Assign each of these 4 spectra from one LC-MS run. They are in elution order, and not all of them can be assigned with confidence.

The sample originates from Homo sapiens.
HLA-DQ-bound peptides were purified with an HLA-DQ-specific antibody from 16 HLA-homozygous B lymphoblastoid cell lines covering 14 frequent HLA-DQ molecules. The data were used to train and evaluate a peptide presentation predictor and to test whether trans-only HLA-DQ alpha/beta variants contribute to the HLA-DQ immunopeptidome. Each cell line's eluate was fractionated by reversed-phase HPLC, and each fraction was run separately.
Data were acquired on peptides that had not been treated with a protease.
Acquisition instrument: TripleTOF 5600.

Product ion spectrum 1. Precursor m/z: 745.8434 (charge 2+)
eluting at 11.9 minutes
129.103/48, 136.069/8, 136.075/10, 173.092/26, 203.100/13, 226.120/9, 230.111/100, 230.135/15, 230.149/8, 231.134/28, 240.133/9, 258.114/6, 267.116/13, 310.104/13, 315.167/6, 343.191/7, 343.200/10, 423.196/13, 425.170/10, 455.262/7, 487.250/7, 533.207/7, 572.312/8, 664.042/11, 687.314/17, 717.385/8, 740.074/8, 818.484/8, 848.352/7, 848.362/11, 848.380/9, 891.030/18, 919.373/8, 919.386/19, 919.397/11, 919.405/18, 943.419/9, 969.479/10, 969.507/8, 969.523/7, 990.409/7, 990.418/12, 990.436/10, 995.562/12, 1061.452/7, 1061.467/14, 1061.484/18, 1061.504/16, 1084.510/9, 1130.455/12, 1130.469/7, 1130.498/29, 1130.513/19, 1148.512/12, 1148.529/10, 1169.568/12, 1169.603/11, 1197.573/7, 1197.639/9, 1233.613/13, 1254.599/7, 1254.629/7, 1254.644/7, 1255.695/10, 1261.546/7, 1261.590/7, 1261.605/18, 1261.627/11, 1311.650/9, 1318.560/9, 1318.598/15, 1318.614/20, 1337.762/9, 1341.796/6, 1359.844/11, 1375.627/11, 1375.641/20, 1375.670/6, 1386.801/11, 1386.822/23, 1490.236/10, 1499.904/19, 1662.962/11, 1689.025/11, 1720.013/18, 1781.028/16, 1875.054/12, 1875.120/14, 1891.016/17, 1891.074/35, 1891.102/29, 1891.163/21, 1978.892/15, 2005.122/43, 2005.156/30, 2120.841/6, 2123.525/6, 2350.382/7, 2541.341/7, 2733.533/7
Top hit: EDARSM[+15.9949]AAAAASLGGP - 90%
PTMs: oxidation on M6; Elemental formula: C59H99N19O24S; Precursor mass error: -7.3 ppm; Protein match: Proton-transporting V-type ATPase complex assembly regulator TMEM9 (TMEM9, Q9P0T7); Residues: 133-148
Annotation:
173.092,y2
230.111,y3
343.200,y4
572.312,y7
848.352,b8
919.397,b9
990.436,b10
1061.467,b11
1084.510,b12-64
1130.498,b12-18
1148.512,b12
1261.590,b13
1318.598,b14
1375.627,b15

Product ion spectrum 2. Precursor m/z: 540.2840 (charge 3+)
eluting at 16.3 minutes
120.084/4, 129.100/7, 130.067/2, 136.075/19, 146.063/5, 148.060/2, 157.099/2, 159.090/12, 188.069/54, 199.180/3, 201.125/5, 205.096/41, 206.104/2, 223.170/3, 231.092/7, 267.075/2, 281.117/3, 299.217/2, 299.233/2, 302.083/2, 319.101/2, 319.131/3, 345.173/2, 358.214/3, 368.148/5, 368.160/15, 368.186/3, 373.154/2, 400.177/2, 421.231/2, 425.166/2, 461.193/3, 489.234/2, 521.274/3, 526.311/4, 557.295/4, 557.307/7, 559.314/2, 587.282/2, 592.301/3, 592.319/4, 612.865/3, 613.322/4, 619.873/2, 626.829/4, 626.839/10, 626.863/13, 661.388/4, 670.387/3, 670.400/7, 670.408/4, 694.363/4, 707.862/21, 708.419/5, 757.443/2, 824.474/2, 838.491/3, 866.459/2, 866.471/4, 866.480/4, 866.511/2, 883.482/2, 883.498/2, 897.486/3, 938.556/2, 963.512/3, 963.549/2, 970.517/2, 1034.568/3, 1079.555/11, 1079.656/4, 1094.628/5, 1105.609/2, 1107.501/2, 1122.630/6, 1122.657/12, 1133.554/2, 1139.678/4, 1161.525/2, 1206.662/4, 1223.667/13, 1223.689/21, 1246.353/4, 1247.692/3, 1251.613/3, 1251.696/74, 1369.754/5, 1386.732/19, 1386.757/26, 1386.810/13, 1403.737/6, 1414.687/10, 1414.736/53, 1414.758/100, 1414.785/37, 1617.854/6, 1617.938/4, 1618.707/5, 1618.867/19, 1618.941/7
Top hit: RAVTELGRPAAEYW - 95%
PTMs: none; Elemental formula: C73H111N21O21; Precursor mass error: +2.4 ppm; Protein match: HLA class II histocompatibility antigen, DP beta 1 chain (HLA-DPB1, P04440); Residues: 75-88
Annotation:
136.075,Imm-Y
159.090,Imm-W
205.096,y1
299.217,a3
368.160,y2
526.311,b10^2+
557.307,b5
587.282,y10-18^2+
670.387,b6
707.862,b13^2+
866.480,b8-17
883.498,b8
963.549,b9-17
1034.568,b10-17
1105.609,b11-17
1122.630,b11
1223.689,a12
1251.696,b12
1414.736,b13

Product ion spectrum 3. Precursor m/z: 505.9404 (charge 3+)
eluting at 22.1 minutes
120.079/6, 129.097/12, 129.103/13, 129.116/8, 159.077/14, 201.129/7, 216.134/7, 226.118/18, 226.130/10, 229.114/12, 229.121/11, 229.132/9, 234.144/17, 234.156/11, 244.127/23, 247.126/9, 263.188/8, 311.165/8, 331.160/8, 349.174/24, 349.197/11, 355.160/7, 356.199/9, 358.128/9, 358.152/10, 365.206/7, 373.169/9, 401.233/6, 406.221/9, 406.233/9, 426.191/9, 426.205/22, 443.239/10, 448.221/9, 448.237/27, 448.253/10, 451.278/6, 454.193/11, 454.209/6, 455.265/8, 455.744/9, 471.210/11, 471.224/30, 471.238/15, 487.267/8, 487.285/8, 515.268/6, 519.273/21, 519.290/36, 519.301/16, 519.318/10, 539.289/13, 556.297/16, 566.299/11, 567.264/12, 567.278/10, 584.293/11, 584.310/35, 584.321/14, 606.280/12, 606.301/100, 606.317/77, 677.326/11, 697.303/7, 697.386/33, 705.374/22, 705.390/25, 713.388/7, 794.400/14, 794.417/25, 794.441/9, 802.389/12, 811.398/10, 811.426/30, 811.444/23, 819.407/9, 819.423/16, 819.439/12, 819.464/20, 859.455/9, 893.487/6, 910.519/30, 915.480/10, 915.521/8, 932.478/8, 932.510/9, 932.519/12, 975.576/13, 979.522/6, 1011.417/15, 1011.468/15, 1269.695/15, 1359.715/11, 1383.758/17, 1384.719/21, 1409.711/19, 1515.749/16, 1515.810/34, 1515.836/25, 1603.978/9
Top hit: IDANGILNVSAVDKS - 99%
PTMs: none; Elemental formula: C64H110N18O24; Precursor mass error: +3.5 ppm; Protein match: Heat shock cognate 71 kDa protein (HSPA8, P11142); Residues: 480-494
Annotation:
216.134,y2-18
229.121,b2
234.144,y2
331.160,y3-18
349.174,y3
406.221,y12^3+
448.237,y4
454.193,b5-17
471.224,b5
519.273,y5
566.299,b6-18
567.278,b6-17
584.310,b6
606.317,y6
697.386,b7
705.374,y7
794.400,b8-17
802.389,y8-17
811.426,b8
819.423,y8
893.487,b9-17
915.480,y9-17
932.510,y9
979.522,b10-18
1269.695,y13-18
1384.719,y14-18
1515.810,p

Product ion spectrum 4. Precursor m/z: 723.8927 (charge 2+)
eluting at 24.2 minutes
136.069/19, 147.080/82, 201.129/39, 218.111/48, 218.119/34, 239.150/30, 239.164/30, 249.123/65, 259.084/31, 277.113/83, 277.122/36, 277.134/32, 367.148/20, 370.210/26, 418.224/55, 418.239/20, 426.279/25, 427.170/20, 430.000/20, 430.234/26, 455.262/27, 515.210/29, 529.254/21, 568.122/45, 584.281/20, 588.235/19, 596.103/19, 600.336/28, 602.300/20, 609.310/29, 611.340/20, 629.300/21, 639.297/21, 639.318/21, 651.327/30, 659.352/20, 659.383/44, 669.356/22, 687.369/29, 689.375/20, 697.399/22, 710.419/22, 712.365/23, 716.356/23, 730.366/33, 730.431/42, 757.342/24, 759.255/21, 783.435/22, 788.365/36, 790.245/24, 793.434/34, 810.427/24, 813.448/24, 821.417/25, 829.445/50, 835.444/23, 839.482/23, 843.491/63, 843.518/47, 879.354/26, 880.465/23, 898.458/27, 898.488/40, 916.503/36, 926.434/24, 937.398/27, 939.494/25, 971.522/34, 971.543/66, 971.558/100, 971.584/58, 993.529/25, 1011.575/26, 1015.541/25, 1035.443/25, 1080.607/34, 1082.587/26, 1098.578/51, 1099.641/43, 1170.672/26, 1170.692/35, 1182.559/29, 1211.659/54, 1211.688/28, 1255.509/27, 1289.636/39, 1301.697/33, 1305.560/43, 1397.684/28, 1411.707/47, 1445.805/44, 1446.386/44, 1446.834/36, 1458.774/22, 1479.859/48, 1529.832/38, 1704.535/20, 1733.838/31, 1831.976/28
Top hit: QVTITGSAASISLAQ - 60%
Annotation:
218.111,y2
418.224,y4
600.336,b6
669.356,b7-18
687.369,b7
689.375,y7
829.445,b9
898.458,b10-18
1098.578,b12-18
1211.659,b13-18
1301.697,y14-17